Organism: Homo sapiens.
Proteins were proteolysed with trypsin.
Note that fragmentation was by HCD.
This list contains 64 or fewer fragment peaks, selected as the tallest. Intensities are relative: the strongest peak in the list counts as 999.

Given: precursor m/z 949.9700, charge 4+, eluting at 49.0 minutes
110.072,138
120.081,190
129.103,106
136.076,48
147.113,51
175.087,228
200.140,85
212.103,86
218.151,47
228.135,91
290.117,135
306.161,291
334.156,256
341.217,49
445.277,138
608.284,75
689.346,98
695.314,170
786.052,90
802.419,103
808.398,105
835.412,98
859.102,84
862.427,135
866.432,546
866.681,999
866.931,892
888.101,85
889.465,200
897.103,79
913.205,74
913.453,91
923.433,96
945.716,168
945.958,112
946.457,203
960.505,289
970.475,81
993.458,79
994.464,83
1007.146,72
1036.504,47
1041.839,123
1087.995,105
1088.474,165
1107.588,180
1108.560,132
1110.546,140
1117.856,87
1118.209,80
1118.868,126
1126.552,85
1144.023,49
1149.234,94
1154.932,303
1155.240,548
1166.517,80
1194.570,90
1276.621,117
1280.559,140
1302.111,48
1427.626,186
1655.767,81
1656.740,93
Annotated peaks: 147.113 = y1 +K, 218.151 = y2 +A, 445.277 = y4 +VQ, 689.346 = y6 +ED, 802.419 = y7 +L, 889.465 = y8 +S, 960.505 = y9 +A, 1107.588 = y10 +F, 1041.839 = y26(3+), 866.432 = y29(4+) +PNK, 334.156 = b2 +FW, 1276.621 = b20(2+), 897.103 = b21(3+) +H, 1036.504 = b25(3+), 1117.856 = b27(3+) +ED, 129.103 = y1-H2O, 200.140 = y2-H2O, 1194.570 = b19-NH3(2+), 306.161 = a2, 110.072 = immonium H, 120.081 = immonium F, 136.076 = immonium Y, 866.681 = y29(4+) isotope, 866.931 = y29(4+) 2nd isotope
Peptide call: FWPNKNTYKSIQMMRQYTSFHFASLEDVQAK picked at isotope +1 - fairly confident, 90%
PTMs: none; Calculated monoisotopic mass: 3794.8338 Da; Matched intensity: 51%; Cleavages seen: 11 of 30; Protein: Serpin B3 (SERPINB3, P29508); Location: 200-230; Neutral mass: 3795.851 Da (M+1 peak); Order not fixed by the main ion series: F1-W2, P3-K5, N6-F20, E26-D27, V28-Q29